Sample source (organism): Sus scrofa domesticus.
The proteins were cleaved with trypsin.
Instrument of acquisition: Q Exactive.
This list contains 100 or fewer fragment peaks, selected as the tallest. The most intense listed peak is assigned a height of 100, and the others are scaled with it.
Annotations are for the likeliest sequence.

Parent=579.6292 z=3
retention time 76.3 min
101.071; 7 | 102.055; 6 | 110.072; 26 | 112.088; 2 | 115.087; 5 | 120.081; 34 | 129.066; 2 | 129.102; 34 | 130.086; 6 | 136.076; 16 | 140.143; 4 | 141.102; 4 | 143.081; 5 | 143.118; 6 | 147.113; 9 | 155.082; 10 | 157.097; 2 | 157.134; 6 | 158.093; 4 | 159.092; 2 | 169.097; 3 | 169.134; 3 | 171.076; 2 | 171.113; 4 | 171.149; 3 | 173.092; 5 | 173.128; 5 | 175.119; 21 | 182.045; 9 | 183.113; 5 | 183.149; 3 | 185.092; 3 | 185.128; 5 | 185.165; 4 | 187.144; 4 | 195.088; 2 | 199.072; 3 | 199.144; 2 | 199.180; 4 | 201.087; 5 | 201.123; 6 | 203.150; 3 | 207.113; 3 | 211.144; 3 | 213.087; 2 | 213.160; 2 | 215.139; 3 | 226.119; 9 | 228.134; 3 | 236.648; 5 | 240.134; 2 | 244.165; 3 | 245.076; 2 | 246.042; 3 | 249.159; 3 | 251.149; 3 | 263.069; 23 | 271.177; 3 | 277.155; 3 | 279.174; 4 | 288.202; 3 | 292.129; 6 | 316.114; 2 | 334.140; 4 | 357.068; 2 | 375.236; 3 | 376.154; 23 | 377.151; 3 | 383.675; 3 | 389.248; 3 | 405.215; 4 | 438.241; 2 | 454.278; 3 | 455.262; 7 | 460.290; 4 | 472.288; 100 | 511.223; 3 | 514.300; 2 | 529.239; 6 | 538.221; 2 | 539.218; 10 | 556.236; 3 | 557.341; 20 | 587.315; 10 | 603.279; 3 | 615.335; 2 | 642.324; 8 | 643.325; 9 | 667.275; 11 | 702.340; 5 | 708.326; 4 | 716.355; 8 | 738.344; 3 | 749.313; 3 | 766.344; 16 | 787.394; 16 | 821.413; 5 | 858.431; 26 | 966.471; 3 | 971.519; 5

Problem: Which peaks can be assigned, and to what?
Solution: y1+ = 175.119; y2+ = 288.202; y3+ = 375.236; y4+ = 472.288; y4++ = 236.648; y5+ = 587.315; y6+ = 716.355; y7+ = 787.394; y8+ = 858.431; y9+ = 971.519; b2+ = 263.069; b3+ = 376.154; b4+ = 539.218; b5+ = 667.275; b6+ = 766.344; y1-NH3+ = 158.093; y2-NH3+ = 271.177; y4-H2O+ = 454.278; y4-NH3+ = 455.262; y4-NH3++ = 228.134; b2-CH4SO+ = 199.072; b5-CH4SO+ = 603.279; b6-NH3+ = 749.313; a4+ = 511.223; a6+ = 738.344; AA-CO internal = 115.087; AA internal = 143.081; PS-CO internal = 157.097; LA-CO internal = 157.134; AE-CO internal = 173.092; SL-CO internal = 173.128; SL-H2O internal = 183.113; PS internal = 185.092; LA internal = 185.128; VL-CO internal = 185.165; AE internal = 201.087; SL internal = 201.123; DP internal = 213.087; VL internal = 213.160; ED internal = 245.076; IY-CO internal = 249.159; IY internal = 277.155; YQ internal = 292.129; AED internal = 316.114; IYQ internal = 405.215; immonium Q = 101.071; immonium E = 102.055; immonium R-NH3 = 112.088; immonium Y = 136.076

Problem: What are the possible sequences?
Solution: DM[+15.9949]IYQVLAAEDPSLR
Match confidence: strong, 90%

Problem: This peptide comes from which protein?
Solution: Sepiapterin reductase (SPR, A0A480ZCU6), residues 184 to 198 (not unique: other genes encoding it, 5).